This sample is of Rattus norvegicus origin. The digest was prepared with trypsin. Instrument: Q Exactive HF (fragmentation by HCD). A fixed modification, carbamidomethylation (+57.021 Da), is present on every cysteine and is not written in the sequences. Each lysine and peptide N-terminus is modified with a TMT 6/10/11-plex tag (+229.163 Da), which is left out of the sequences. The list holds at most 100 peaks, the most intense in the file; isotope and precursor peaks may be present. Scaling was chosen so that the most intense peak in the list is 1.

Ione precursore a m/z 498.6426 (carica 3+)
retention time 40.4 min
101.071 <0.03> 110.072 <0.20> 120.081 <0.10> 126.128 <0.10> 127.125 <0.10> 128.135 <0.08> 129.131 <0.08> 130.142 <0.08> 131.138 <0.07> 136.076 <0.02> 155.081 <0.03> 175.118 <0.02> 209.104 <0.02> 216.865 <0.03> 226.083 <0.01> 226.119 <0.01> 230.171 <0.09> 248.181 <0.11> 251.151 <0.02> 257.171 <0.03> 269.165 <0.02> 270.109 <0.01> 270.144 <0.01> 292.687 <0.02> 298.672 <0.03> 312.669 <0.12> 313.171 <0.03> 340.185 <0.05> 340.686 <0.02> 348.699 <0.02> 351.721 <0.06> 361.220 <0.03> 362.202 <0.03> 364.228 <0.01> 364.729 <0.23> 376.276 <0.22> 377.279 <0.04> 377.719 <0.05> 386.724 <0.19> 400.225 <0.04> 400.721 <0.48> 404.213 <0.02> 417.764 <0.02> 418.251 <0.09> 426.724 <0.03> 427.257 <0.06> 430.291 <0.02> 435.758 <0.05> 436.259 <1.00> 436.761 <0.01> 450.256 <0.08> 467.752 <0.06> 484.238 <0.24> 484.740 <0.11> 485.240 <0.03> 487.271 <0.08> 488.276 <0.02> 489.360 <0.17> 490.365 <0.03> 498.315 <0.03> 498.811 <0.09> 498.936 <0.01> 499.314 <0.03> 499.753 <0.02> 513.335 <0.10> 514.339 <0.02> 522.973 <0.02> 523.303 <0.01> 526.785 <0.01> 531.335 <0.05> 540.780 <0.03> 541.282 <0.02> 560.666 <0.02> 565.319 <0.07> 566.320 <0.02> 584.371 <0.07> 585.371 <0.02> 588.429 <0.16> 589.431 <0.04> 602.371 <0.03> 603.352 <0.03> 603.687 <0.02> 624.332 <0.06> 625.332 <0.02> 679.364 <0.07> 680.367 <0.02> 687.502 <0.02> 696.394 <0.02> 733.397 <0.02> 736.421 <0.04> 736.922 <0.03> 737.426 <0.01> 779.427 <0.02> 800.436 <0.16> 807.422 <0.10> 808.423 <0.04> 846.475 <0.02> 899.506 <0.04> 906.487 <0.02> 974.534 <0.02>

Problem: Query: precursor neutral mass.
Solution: 1492.906 Da, found by subtracting 1.00728 from the m/z and multiplying the difference by 3.

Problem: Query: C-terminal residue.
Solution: Lysine [K].

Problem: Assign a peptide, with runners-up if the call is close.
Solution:
1. STFNQVVLK (very high, 99%)

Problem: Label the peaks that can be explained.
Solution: 101.071 imm. Q | 120.081 imm. F | 126.128 reporter | 127.125 reporter | 128.135 reporter | 129.131 reporter | 130.142 reporter | 131.138 reporter | 230.171 tag ion | 376.276 y1 | 377.279 y1 isotope | 418.251 b2 | 489.360 y2 | 490.365 y2 isotope | 565.319 b3 | 566.320 b3 isotope | 588.429 y3 | 589.431 y3 isotope | 679.364 b4 | 680.367 b4 isotope | 687.502 y4 | 779.427 a5 | 807.422 b5 | 808.423 b5 isotope | 906.487 b6

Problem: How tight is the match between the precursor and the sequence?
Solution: The theoretical value, m/z 498.6412, yields a relative error of +2.7 ppm.